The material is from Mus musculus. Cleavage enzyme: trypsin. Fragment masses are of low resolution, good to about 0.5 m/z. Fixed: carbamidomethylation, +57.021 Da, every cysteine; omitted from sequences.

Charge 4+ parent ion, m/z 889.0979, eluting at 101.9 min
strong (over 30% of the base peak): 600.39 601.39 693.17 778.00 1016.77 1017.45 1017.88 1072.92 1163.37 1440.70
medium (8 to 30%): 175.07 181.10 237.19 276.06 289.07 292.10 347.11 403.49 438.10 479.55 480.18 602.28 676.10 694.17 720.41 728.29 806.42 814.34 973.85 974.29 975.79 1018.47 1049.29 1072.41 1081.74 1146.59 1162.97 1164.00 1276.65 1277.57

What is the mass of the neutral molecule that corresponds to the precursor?
Neutral mass: 3552.362 Da; formula: (m/z − 1.00728) × 4.

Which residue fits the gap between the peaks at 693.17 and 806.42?
The gap amounts to 113.25; the matching residue is leucine or isoleucine (L/I) at residue mass 113.08.

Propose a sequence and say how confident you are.
CQCDELCTYYQSCCADYMEQCKPQVTR
Estimated confidence: high, 99%

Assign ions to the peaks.
y5 = 600.39, y16^2 or y8 = 1016.77, y5 M+1 = 601.39, b5 = 693.17, y12^2 = 778.00, y18^2 = 1162.97, y10 = 1276.65, y2 = 276.06, y17-17^2 or y17-18^2 = 1072.41, y15^2 = 973.85, b2 = 289.07, b5 M+1 = 694.17, b5-17 = 676.10, y6 = 728.29, b5^2 = 347.11, y1 = 175.07, y11^2 = 720.41, y10 M+1 = 1277.57, b8-18 or b16-18^2 = 1049.29, b6 = 806.42

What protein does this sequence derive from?
Vitronectin (Vtn, P29788), residues 38 to 64.